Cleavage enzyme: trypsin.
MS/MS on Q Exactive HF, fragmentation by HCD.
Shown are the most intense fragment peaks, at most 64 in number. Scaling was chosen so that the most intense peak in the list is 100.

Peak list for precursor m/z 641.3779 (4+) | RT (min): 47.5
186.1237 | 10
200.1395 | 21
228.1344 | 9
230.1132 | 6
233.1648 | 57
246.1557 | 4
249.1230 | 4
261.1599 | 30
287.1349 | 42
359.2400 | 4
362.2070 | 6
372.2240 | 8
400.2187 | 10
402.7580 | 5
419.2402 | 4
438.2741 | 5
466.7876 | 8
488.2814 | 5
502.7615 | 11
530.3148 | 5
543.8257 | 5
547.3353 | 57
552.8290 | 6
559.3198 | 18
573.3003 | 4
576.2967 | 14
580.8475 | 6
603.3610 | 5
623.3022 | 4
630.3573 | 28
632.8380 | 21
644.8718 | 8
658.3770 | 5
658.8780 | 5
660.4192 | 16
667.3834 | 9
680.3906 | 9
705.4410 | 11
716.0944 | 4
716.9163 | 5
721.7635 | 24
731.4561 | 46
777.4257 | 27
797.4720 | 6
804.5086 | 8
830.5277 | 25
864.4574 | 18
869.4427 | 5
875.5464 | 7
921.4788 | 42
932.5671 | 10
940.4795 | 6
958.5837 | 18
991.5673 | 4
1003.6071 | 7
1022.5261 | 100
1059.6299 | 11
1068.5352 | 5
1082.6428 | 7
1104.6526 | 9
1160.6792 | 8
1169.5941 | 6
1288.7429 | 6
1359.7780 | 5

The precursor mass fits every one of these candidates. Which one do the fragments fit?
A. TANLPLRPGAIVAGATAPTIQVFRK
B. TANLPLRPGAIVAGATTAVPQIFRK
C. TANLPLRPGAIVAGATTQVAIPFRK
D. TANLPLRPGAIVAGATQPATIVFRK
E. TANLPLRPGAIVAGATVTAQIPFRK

C - TANLPLRPGAIVAGATTQVAIPFRK. Matched ions (b and y): 15 for A, 16 for B, 20 for C, 15 for D and 17 for E.

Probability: 99%
Fragment annotation:
- 547.34: y4
- 660.42: y5
- 731.46: y6
- 830.53: y7
- 958.58: y8
- 1059.63: y9
- 530.31: y9²⁺
- 1160.68: y10
- 580.85: y10²⁺
- 1288.74: y12
- 644.87: y12²⁺
- 1359.78: y13
- 680.39: y13²⁺
- 721.76: y21³⁺
- 797.47: y23³⁺
- 287.13: b3
- 400.22: b4
- 991.57: b10
- 1104.65: b11
- 552.83: b11²⁺
- 543.83: b11-H2O²⁺
- 372.22: a4
- 228.13: int. VAG
- 230.11: int. GAT
- 438.27: int. NLPL